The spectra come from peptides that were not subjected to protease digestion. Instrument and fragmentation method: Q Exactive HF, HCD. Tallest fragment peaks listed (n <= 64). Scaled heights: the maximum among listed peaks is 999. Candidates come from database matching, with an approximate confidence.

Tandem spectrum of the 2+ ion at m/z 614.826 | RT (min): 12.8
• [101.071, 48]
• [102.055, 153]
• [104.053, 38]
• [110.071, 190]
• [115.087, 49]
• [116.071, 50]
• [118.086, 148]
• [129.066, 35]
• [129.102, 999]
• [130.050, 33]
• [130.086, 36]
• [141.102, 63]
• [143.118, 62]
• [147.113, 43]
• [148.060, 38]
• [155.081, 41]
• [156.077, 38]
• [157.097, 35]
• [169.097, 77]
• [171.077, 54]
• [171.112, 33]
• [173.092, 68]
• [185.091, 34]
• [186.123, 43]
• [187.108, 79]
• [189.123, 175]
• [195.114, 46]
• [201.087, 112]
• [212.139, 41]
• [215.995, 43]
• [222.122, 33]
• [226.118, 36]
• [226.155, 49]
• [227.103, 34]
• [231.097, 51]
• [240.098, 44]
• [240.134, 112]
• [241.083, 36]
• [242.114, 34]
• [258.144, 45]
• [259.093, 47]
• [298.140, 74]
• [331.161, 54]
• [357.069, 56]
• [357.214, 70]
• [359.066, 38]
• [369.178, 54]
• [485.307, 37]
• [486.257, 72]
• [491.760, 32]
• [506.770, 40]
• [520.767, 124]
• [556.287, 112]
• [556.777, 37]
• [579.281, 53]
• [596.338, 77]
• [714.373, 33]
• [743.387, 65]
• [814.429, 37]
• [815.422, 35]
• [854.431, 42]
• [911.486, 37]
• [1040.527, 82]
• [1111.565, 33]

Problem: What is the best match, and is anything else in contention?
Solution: KEVKEEPAEAV 99%

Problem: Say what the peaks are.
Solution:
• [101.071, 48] unassigned
• [102.055, 153] imm. E
• [104.053, 38] unassigned
• [110.071, 190] unassigned
• [115.087, 49] unassigned
• [116.071, 50] unassigned
• [118.086, 148] y1
• [129.066, 35] unassigned
• [129.102, 999] unassigned
• [130.050, 33] unassigned
• [130.086, 36] unassigned
• [141.102, 63] unassigned
• [143.118, 62] unassigned
• [147.113, 43] unassigned
• [148.060, 38] unassigned
• [155.081, 41] unassigned
• [156.077, 38] unassigned
• [157.097, 35] unassigned
• [169.097, 77] unassigned
• [171.077, 54] unassigned
• [171.112, 33] y2-H2O
• [173.092, 68] unassigned
• [185.091, 34] unassigned
• [186.123, 43] unassigned
• [187.108, 79] unassigned
• [189.123, 175] y2
• [195.114, 46] unassigned
• [201.087, 112] unassigned
• [212.139, 41] unassigned
• [215.995, 43] unassigned
• [222.122, 33] unassigned
• [226.118, 36] unassigned
• [226.155, 49] unassigned
• [227.103, 34] unassigned
• [231.097, 51] unassigned
• [240.098, 44] unassigned
• [240.134, 112] b2-H2O
• [241.083, 36] unassigned
• [242.114, 34] unassigned
• [258.144, 45] b2
• [259.093, 47] unassigned
• [298.140, 74] internal EPA
• [331.161, 54] unassigned
• [357.069, 56] unassigned
• [357.214, 70] b3
• [359.066, 38] unassigned
• [369.178, 54] internal PAEA
• [485.307, 37] b4
• [486.257, 72] y5
• [491.760, 32] unassigned
• [506.770, 40] unassigned
• [520.767, 124] b9^2
• [556.287, 112] b10^2
• [556.777, 37] unassigned
• [579.281, 53] unassigned
• [596.338, 77] b5-H2O
• [714.373, 33] unassigned
• [743.387, 65] unassigned
• [814.429, 37] unassigned
• [815.422, 35] unassigned
• [854.431, 42] y8-H2O
• [911.486, 37] b8
• [1040.527, 82] b9
• [1111.565, 33] b10